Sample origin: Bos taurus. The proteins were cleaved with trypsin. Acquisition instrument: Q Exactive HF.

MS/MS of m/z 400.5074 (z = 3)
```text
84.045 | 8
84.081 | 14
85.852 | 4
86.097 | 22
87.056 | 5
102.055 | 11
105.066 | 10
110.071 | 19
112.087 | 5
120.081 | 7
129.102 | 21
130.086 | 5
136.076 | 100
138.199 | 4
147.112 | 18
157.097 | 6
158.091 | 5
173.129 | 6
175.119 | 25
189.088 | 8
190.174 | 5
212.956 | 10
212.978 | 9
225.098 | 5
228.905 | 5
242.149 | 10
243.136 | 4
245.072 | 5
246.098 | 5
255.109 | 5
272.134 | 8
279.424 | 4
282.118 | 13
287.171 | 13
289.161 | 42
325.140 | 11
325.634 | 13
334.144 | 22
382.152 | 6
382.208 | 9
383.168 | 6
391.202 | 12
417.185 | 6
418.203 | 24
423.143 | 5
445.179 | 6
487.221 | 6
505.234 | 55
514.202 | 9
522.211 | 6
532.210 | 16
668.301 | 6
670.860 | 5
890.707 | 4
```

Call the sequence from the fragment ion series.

From precursor m/z 400.5074 and charge 3+, the neutral mass comes to 1198.500 Da.

y ladder, starting at 19.018 for water plus a proton, read from the C-terminus:
y1 175.119: +156.101 = R
y2 289.161: +114.042 = N
y3 418.203: +129.042 = E
y4 505.234: +87.031 = S
y5 668.301: +163.067 = Y
How far from the last y ion to MH+? 531.21 = an unassigned stretch

b-ion series, N-terminus onward, starting at 1.007 (a proton):
b? 282.118: +281.111 = an unassigned stretch
b? 445.179: +163.061 = Y
b? 532.210: +87.031 = S

These steps get as far as {281.111}YSYSENR, leaving the gaps open.

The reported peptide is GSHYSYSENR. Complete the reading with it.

281.111 Da is GSH, whose residues add up to 281.112.
Peptide mass: 1198.500 Da (calculated).

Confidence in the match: high, 99%
Fragment assignments:
84.045	immonium E-H2O
87.056	immonium N
102.055	immonium E
110.071	immonium H
112.087	immonium R-NH3
136.076	immonium Y
158.091	y1-NH3
175.119	y1
225.098	int(SH)
272.134	y2-NH3
282.118	b3
289.161	y2
417.185	a4
418.203	y3
445.179	b4
487.221	y4-H2O
505.234	y4
514.202	b5-H2O
532.210	b5
668.301	y5